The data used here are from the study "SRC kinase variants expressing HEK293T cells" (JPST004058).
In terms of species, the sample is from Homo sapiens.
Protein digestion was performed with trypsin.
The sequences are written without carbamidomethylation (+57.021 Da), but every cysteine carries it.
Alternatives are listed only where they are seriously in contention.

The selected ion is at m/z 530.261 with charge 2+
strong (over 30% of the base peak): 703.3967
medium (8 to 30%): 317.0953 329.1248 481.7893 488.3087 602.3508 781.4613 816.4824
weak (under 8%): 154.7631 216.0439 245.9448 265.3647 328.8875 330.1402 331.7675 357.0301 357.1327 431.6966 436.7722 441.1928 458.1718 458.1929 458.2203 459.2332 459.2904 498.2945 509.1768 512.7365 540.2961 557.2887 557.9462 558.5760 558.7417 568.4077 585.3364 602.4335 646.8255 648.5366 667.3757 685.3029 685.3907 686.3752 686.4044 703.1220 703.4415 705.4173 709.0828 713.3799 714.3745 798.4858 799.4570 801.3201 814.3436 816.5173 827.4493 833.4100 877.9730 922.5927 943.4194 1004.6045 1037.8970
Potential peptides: {"Y(ph)ITNLEVK": "50%", "Y(ph)LTNLEVK": "50%"}
The I/L forms fit the peaks equally well.
Peak assignments for the leading candidate: 216.0439 [a1+], 329.1248 [a2+], 458.1718 [b3+], 488.3087 [y4+], 602.3508 [y5+], 685.3029 [b5+], 685.3907 [y6-H2O+], 686.3752 [y6-NH3+], 703.3967 [y6+], 798.4858 [y7-H2O+], 799.4570 [y7-NH3+], 814.3436 [b6+], 816.4824 [y7+]